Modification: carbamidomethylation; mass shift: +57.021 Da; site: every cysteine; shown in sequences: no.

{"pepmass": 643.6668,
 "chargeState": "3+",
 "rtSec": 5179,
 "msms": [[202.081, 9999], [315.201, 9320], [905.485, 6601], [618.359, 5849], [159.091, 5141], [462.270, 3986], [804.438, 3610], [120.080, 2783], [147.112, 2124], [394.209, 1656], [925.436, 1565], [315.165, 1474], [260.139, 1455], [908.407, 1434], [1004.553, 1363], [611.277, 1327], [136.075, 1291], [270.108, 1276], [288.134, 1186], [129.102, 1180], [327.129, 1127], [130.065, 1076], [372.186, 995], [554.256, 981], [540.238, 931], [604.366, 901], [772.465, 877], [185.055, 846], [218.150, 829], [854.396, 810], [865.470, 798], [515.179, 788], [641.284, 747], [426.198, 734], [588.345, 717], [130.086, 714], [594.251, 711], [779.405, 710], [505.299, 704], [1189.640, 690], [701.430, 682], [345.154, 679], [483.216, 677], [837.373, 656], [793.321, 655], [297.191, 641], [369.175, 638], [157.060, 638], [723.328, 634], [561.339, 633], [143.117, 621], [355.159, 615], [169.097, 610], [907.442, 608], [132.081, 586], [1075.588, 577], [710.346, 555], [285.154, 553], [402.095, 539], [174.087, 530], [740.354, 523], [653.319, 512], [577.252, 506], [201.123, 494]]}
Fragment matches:
* 202.081 = b2
* 315.201 = y3
* 905.485 = y8
* 618.359 = y6
* 159.091 = Imm-W
* 462.270 = y4
* 804.438 = y7
* 120.080 = Imm-F
* 147.112 = y1
* 394.209 = y7-NH3^2+
* 925.436 = b10
* 315.165 = b3
* 260.139 = internal TW-CO
* 908.407 = b10-NH3
* 1004.553 = y9
* 270.108 = internal PGD
* 288.134 = internal TW
* 129.102 = y1-H2O
* 327.129 = internal GPGD
* 372.186 = b4
* 554.256 = internal PGDVNA
* 185.055 = b2-NH3
* 218.150 = y2
* 854.396 = b9
* 641.284 = b7
* 130.086 = y1-NH3
* 779.405 = y15^2+
* 1189.640 = y11
* 345.154 = internal TWG
* 483.216 = internal PGDVN
* 837.373 = b9-NH3
* 297.191 = y3-H2O
* 369.175 = internal PGDV
* 723.328 = b8-NH3
* 561.339 = y5
* 355.159 = b4-NH3
* 169.097 = internal PA
* 1075.588 = y10
* 285.154 = internal NIG
* 174.087 = a2
* 740.354 = b8
* 201.123 = y2-NH3
Rank 1: SNIGPGDVNAVTWGVFPAK
ID confidence: 99%
Could also be: none
Modified residues: none
Chemical formula: C88H133N23O26
Backbone bonds with an ion: 15 of 18
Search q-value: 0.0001
Measured neutral mass: 1927.979 Da
Stretches of unproven order: S1-N2, P5-D7

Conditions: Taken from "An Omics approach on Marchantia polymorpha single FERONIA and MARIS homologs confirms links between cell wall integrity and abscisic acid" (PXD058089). Origin (species): Marchantia polymorpha. Proteolytic enzyme: trypsin. The mass spectrometer used was Q Exactive Plus, with HCD as the fragmentation method.